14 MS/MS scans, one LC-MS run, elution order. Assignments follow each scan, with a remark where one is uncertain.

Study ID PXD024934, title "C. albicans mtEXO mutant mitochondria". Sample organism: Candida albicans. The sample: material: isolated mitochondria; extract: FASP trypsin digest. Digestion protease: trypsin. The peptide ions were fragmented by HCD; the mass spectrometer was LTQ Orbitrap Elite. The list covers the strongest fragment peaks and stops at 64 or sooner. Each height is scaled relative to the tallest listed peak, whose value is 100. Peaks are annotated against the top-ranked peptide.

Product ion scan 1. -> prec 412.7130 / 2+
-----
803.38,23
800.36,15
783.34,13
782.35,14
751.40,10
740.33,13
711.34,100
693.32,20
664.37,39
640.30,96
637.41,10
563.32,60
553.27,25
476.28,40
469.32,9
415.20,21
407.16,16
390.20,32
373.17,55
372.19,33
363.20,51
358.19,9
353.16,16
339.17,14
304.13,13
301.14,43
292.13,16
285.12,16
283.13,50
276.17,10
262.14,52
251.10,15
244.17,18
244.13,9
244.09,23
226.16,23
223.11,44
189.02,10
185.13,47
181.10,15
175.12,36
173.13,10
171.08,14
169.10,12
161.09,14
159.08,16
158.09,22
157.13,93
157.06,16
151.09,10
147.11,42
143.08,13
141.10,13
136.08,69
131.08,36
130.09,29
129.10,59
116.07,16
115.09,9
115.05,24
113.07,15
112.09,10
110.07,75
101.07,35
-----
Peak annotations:
m/z 147.11: y1
m/z 262.14: y2
m/z 390.20: y3
m/z 553.27: y4
m/z 640.30: y5
m/z 711.34: y6
m/z 185.13: b2
m/z 129.10: y1-H2O
m/z 130.09: y1-NH3
m/z 244.13: y2-H2O
m/z 372.19: y3-H2O
m/z 373.17: y3-NH3
m/z 693.32: y6-H2O
m/z 157.13: a2
m/z 244.17: a3
m/z 407.16: internal YQD
m/z 101.07: Q immonium
m/z 136.08: Y immonium
Peptide: IASYQDK (confident, 99%)
Calculated monoisotopic mass: 823.4076 Da; Error: +4.7 ppm; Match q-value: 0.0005
Likely interfering peptide: ASTSLSTR [z=2] - b2 159.08, y1 175.12, y2 276.17, y3 363.20, y4 476.28, y5 563.32, y6 664.37, y7 751.40

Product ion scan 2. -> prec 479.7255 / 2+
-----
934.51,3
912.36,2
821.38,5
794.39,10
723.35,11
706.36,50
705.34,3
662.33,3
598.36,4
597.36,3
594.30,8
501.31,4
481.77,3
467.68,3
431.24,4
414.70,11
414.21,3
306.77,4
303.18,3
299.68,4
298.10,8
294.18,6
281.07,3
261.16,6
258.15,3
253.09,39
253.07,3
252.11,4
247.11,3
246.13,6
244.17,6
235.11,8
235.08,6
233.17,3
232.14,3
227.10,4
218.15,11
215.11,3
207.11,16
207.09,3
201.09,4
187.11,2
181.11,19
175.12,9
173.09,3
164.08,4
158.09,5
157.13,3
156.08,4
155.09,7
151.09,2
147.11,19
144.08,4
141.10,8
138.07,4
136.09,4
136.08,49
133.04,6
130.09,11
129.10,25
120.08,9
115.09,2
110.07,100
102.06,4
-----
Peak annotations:
m/z 175.12: y1
m/z 232.14: y2
m/z 706.36: y6
m/z 821.38: y7
m/z 253.09: b2
m/z 158.09: y1-NH3
m/z 215.11: y2-NH3
m/z 235.08: b2-H2O
m/z 102.06: E immonium
m/z 110.07: H immonium
m/z 120.08: F immonium
Peptide: HDPEFTGR (probable, 95%)
Calculated monoisotopic mass: 957.4304 Da; Error: +6.3 ppm; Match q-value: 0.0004

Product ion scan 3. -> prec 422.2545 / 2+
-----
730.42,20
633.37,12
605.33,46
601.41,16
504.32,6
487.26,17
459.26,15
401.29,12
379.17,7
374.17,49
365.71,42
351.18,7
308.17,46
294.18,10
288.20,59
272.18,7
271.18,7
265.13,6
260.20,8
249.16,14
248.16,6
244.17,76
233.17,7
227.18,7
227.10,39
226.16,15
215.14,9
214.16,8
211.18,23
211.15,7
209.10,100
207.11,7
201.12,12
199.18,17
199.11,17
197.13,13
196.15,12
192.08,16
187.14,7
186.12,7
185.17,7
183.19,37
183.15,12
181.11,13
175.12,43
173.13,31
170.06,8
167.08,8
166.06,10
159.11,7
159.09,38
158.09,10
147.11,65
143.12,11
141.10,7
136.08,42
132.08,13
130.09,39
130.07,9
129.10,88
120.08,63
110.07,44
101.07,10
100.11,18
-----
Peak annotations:
m/z 147.11: y1
m/z 244.17: y2
m/z 504.32: y4
m/z 633.37: y5
m/z 730.42: y6
m/z 365.71: y6^2
m/z 211.15: b2
m/z 487.26: b4
m/z 129.10: y1-H2O
m/z 130.09: y1-NH3
m/z 226.16: y2-H2O
m/z 183.15: a2
m/z 459.26: a4
m/z 374.17: internal PEF
m/z 120.08: F immonium
Peptide: LPEFIPK (confident, 99%)
Calculated monoisotopic mass: 842.4902 Da; Error: +5.0 ppm; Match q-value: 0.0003

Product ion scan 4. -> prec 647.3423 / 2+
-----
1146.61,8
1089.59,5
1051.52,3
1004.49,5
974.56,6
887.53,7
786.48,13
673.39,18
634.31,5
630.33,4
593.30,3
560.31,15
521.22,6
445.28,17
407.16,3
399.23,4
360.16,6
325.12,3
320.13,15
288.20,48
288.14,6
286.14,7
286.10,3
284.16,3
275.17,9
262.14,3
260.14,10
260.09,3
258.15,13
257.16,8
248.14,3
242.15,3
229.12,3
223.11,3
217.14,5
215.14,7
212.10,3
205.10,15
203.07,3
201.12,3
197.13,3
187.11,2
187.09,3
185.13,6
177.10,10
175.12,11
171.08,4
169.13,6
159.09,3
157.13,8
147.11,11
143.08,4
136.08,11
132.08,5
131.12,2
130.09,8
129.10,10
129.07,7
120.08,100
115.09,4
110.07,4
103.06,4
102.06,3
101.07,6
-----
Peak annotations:
m/z 147.11: y1
m/z 275.17: y2
m/z 445.28: y4
m/z 560.31: y5
m/z 673.39: y6
m/z 786.48: y7
m/z 887.53: y8
m/z 974.56: y9
m/z 1089.59: y10
m/z 1146.61: y11
m/z 205.10: b2
m/z 320.13: b3
m/z 407.16: b4
m/z 129.10: y1-H2O
m/z 130.09: y1-NH3
m/z 257.16: y2-H2O
m/z 258.15: y2-NH3
m/z 187.09: b2-H2O
m/z 177.10: a2
m/z 197.13: internal TL-H2O
m/z 201.12: internal ID-CO
m/z 203.07: internal DS
m/z 215.14: internal TL
m/z 229.12: internal ID
m/z 242.15: internal IQ
m/z 260.09: internal GDS
m/z 286.14: internal IDG
m/z 101.07: Q immonium
m/z 120.08: F immonium
Peptide: FGDSTLIDGIQK (confident, 99%)
Calculated monoisotopic mass: 1292.6612 Da; Error: +6.8 ppm; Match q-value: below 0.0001

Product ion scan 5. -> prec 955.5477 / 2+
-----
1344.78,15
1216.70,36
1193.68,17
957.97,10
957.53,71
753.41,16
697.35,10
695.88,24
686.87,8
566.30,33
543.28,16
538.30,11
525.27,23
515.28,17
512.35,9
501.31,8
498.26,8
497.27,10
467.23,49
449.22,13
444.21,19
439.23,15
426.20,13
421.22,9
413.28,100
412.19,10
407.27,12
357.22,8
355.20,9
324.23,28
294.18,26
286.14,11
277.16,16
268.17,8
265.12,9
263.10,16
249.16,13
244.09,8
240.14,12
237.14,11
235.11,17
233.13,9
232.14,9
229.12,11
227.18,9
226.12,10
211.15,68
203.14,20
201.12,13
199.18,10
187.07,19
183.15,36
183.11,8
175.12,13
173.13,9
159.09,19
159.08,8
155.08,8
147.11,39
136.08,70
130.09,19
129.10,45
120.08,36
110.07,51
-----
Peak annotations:
m/z 147.11: y1
m/z 294.18: y2
m/z 407.27: y3
m/z 1216.70: y11
m/z 1344.78: y12
m/z 467.23: b4
m/z 566.30: b5
m/z 695.88: b13^2
m/z 129.10: y1-H2O
m/z 130.09: y1-NH3
m/z 277.16: y2-NH3
m/z 449.22: b4-H2O
m/z 686.87: b13-H2O^2
m/z 439.23: a4
m/z 538.30: a5
m/z 355.20: internal PSVA
m/z 110.07: H immonium
m/z 120.08: F immonium
Peptide: ESLHVKPSVANIDLLFK (probable, 90%)
Calculated monoisotopic mass: 1909.0673 Da; Error: +7.1 ppm; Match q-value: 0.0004

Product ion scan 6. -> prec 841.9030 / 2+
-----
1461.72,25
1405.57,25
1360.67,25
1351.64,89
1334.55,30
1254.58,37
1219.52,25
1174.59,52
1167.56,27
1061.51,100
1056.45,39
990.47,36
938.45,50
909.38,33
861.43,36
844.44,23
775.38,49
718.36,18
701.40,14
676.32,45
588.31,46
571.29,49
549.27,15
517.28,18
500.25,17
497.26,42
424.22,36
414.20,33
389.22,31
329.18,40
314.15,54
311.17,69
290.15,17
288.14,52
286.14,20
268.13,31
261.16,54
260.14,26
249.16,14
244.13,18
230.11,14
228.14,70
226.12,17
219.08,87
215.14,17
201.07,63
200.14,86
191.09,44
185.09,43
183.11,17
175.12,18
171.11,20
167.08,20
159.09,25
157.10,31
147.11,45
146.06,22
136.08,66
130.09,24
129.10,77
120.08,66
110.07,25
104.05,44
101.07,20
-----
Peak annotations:
m/z 147.11: y1
m/z 261.16: y2
m/z 424.22: y3
m/z 571.29: y4
m/z 718.36: y5
m/z 775.38: y6
m/z 938.45: y7
m/z 1167.56: y9
m/z 1254.58: y10
m/z 1351.64: y11
m/z 676.32: y11^2
m/z 219.08: b2
m/z 129.10: y1-H2O
m/z 130.09: y1-NH3
m/z 244.13: y2-NH3
m/z 201.07: b2-H2O
m/z 314.15: b3-H2O
m/z 191.09: a2
m/z 414.20: internal PSTQ
m/z 101.07: Q immonium
m/z 104.05: M immonium
m/z 120.08: F immonium
m/z 136.08: Y immonium
Peptide: MSIPSTQYGFFYNK (confident, 99%)
Calculated monoisotopic mass: 1681.7810 Da; Error: +6.2 ppm; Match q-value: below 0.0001

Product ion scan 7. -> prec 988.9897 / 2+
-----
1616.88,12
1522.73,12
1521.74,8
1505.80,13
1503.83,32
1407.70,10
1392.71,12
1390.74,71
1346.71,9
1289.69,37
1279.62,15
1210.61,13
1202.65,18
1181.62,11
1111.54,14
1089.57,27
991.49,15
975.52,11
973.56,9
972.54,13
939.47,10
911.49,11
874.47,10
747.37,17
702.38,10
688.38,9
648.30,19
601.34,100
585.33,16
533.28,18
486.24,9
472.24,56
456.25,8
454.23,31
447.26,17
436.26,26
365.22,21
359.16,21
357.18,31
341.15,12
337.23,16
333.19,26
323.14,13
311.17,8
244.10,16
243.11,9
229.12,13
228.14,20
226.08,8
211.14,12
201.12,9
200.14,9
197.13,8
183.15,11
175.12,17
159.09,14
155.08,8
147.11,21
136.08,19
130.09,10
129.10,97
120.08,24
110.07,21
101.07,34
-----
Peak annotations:
m/z 147.11: y1
m/z 333.19: y2
m/z 533.28: y4
m/z 648.30: y5
m/z 747.37: y6
m/z 1407.70: y11
m/z 1521.74: y12
m/z 229.12: b2
m/z 357.18: b3
m/z 456.25: b4
m/z 129.10: y1-H2O
m/z 130.09: y1-NH3
m/z 486.24: y8-NH3^2
m/z 201.12: a2
m/z 101.07: Q immonium
m/z 136.08: Y immonium
m/z 159.09: W immonium
Peptide: IDQVNQYQQIVDAEWK (confident, 99%)
Calculated monoisotopic mass: 1975.9640 Da; Error: +0.5 ppm; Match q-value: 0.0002
Likely interfering peptide: DDKLITSINTSVNQLASR [z=2] - y1 175.12, b3 359.16, b4 472.24, b5 585.33, y6 688.38, y8 874.47, y9 975.52, y10 1089.57, y11 1202.65, y12 1289.69, y13 1390.74

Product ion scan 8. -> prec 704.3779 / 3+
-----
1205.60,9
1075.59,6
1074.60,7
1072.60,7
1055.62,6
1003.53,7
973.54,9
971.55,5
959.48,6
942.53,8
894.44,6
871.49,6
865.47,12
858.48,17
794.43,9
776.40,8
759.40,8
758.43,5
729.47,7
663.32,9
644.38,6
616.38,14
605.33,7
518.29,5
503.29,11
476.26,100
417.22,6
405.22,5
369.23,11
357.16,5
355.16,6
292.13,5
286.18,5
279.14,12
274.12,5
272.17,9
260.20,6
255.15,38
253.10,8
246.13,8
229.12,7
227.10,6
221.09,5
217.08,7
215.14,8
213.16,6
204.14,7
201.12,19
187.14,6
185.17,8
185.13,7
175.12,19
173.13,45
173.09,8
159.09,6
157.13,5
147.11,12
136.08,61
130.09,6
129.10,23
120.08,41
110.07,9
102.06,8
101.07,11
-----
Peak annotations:
m/z 175.12: y1
m/z 503.29: y4
m/z 616.38: y5
m/z 729.47: y6
m/z 973.54: y8
m/z 1074.60: y9
m/z 253.10: b2
m/z 101.07: Q immonium
m/z 102.06: E immonium
m/z 110.07: H immonium
Peptide: DHKELAELTTDEILQTVR (probable, 90%)
Calculated monoisotopic mass: 2110.0906 Da; Error: +10.1 ppm; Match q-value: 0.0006

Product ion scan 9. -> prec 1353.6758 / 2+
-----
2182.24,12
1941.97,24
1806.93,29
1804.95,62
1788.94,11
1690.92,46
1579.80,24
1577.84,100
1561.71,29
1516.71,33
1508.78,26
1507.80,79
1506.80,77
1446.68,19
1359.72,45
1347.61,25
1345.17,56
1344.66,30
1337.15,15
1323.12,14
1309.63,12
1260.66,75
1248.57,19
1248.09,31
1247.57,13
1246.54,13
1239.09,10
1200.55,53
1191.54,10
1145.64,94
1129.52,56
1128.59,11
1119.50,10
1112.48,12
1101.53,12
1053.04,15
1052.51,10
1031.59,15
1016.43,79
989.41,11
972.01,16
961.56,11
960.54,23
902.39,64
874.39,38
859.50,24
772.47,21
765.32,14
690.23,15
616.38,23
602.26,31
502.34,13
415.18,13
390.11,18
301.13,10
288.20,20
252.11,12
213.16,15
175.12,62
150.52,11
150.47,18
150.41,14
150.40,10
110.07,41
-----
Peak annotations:
m/z 175.12: y1
m/z 288.20: y2
m/z 502.34: y4
m/z 616.38: y5
m/z 772.47: y7
m/z 859.50: y8
m/z 960.54: y9
m/z 1031.59: y10
m/z 1145.64: y11
m/z 1260.66: y12
m/z 1359.72: y13
m/z 1506.80: y14
m/z 1577.84: y15
m/z 1690.92: y16
m/z 1804.95: y17
m/z 1053.04: y19^2
m/z 213.16: b2
m/z 602.26: b5
m/z 765.32: b6
m/z 902.39: b7
m/z 1016.43: b8
m/z 1129.52: b9
m/z 1200.55: b10
m/z 1347.61: b11
m/z 1446.68: b12
m/z 1561.71: b13
m/z 1128.59: y11-NH3
m/z 1239.09: y22-NH3^2
m/z 1112.48: b9-NH3
m/z 874.39: a7
m/z 1101.53: a9
m/z 1344.66: parent-H2O^2
m/z 1345.17: parent-NH3^2
m/z 252.11: internal HN
m/z 301.13: internal YH
m/z 390.11: internal NC[+57.0215]D
m/z 415.18: internal YHN
m/z 110.07: H immonium
m/z 1507.80: y14 M+1
Peptide: VLNC[+57.0215]DYHNLAFVDNATSGVNTILR (confident, 99%)
Calculated monoisotopic mass: 2705.3231 Da; Error: +5.1 ppm; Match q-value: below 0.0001

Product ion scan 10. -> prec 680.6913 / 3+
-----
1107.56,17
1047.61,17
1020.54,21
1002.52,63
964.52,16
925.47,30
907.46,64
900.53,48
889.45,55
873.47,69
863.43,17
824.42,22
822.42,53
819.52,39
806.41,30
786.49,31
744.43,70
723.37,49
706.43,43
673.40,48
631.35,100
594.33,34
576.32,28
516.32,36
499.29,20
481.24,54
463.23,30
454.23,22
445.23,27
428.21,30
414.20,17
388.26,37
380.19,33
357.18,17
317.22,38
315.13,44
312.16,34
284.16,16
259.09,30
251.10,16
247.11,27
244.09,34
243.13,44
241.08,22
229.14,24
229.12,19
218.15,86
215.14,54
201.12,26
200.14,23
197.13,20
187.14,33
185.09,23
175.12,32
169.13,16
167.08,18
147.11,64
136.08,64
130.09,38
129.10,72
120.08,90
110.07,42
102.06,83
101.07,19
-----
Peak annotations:
m/z 147.11: y1
m/z 218.15: y2
m/z 317.22: y3
m/z 388.26: y4
m/z 516.32: y5
m/z 631.35: y6
m/z 744.43: y7
m/z 873.47: y8
m/z 1002.52: y9
m/z 243.13: b2
m/z 380.19: b3
m/z 481.24: b4
m/z 594.33: b5
m/z 723.37: b6
m/z 824.42: b7
m/z 925.47: b8
m/z 463.23: b8^2
m/z 129.10: y1-H2O
m/z 130.09: y1-NH3
m/z 200.14: y2-H2O
m/z 201.12: y2-NH3
m/z 499.29: y5-NH3
m/z 576.32: b5-H2O
m/z 806.41: b7-H2O
m/z 907.46: b8-H2O
m/z 454.23: b8-H2O^2
m/z 1020.54: b9-H2O
m/z 215.14: a2
m/z 229.12: internal LD
m/z 241.08: internal EE-H2O
m/z 244.09: internal DQ
m/z 259.09: internal EE
m/z 315.13: internal DQA
m/z 357.18: internal LDQ
m/z 414.20: internal DQAV
m/z 101.07: Q immonium
m/z 102.06: E immonium
m/z 110.07: H immonium
Peptide: IEHTIETTLEELDQAVAK (confident, 99%)
Calculated monoisotopic mass: 2039.0423 Da; Error: +4.8 ppm; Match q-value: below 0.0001

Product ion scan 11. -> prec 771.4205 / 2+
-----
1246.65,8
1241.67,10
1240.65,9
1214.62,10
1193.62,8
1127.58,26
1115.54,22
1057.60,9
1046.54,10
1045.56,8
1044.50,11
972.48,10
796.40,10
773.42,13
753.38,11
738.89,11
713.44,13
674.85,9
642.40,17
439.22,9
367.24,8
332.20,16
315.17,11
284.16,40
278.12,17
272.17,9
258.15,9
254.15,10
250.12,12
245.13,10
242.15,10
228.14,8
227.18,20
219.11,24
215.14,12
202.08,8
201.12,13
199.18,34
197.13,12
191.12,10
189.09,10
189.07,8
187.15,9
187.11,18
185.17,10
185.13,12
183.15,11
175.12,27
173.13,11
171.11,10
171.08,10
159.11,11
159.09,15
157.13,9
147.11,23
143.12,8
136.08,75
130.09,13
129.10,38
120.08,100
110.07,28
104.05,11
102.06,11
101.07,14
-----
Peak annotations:
m/z 147.11: y1
m/z 439.22: y3
m/z 753.38: y6
m/z 1127.58: y10
m/z 189.09: b2
m/z 129.10: y1-H2O
m/z 130.09: y1-NH3
m/z 258.15: y2-H2O
m/z 171.08: b2-H2O
m/z 284.16: b3-H2O
m/z 228.14: internal IGG
m/z 315.17: internal ISN
m/z 102.06: E immonium
m/z 120.08: F immonium
m/z 136.08: Y immonium
Peptide: STIIGGFISNLYEK (probable, 90%)
Calculated monoisotopic mass: 1540.8137 Da; Error: +8.3 ppm; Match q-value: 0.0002

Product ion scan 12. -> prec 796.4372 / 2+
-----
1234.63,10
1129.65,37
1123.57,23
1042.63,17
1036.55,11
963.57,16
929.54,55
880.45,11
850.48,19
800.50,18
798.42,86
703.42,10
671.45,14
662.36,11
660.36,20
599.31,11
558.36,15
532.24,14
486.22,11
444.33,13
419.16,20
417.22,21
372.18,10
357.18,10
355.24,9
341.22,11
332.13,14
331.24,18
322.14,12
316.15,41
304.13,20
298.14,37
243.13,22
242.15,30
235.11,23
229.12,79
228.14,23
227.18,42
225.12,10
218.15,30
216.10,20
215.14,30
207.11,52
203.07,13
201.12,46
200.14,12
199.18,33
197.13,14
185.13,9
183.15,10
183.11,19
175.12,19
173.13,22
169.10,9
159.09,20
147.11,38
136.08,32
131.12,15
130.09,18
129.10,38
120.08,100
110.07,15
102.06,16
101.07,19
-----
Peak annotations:
m/z 147.11: y1
m/z 218.15: y2
m/z 331.24: y3
m/z 558.36: y5
m/z 671.45: y6
m/z 800.50: y7
m/z 929.54: y8
m/z 1042.63: y9
m/z 1129.65: y10
m/z 229.12: b2
m/z 316.15: b3
m/z 129.10: y1-H2O
m/z 130.09: y1-NH3
m/z 200.14: y2-H2O
m/z 298.14: b3-H2O
m/z 532.24: b5-H2O
m/z 201.12: a2
m/z 304.13: internal SFS-H2O
m/z 322.14: internal SFS
m/z 341.22: internal LNL
m/z 357.18: internal ELN
m/z 372.18: internal IEE
m/z 486.22: internal EELN
m/z 102.06: E immonium
m/z 120.08: F immonium
Peptide: IDSFSIEELNLLAK (confident, 99%)
Calculated monoisotopic mass: 1590.8505 Da; Error: +5.9 ppm; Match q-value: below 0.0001

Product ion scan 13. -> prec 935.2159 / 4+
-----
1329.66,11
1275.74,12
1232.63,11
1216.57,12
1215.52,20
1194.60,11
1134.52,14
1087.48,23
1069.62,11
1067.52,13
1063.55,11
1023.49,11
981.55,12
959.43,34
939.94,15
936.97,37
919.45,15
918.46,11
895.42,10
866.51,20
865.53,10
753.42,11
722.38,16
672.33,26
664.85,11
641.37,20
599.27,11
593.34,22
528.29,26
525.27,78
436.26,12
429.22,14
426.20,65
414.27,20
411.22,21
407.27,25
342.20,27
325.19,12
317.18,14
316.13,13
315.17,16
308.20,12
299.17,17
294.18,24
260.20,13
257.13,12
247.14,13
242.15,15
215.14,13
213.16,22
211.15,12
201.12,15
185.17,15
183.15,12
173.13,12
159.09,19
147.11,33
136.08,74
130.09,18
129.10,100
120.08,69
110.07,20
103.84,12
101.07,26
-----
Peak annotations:
m/z 147.11: y1
m/z 411.22: y3
m/z 959.43: y8
m/z 1087.48: y9
m/z 1215.52: y10
m/z 317.18: b3
m/z 159.09: b3^2
m/z 865.53: b8
m/z 1069.62: b10
m/z 129.10: y1-H2O
m/z 130.09: y1-NH3
m/z 895.42: y8-CH4SO
m/z 1023.49: y9-CH4SO
m/z 599.27: y10-H2O^2
m/z 299.17: b3-H2O
m/z 247.14: b5-H2O^2
m/z 257.13: internal ANA
m/z 308.20: internal PPI
m/z 436.26: internal PPIQ
m/z 101.07: Q immonium
m/z 120.08: F immonium
m/z 136.08: Y immonium
Peptide: STKPPIQLFGIDGTYANALYSATIQQSDM[+15.9949]AQTYK (possible, 60%)

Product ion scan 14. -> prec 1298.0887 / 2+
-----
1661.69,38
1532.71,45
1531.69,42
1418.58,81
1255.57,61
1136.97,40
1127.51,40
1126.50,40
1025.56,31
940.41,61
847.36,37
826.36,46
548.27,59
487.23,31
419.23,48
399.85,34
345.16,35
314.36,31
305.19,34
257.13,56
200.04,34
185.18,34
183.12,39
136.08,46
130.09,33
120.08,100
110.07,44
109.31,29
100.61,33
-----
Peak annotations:
m/z 419.23: y4
m/z 548.27: y5
m/z 826.36: y7
m/z 940.41: y8
m/z 1126.50: y10
m/z 1255.57: y11
m/z 1418.58: y12
m/z 1531.69: y13
m/z 257.13: b3
m/z 130.09: y1-NH3
m/z 487.23: b5-H2O
m/z 847.36: b8-NH3
m/z 120.08: F immonium
m/z 136.08: Y immonium
m/z 1127.51: y10 M+1
Peptide: AANFTMDLAELYESVNDYENASK (probable, 90%)
Calculated monoisotopic mass: 2594.1483 Da; Error: +5.6 ppm; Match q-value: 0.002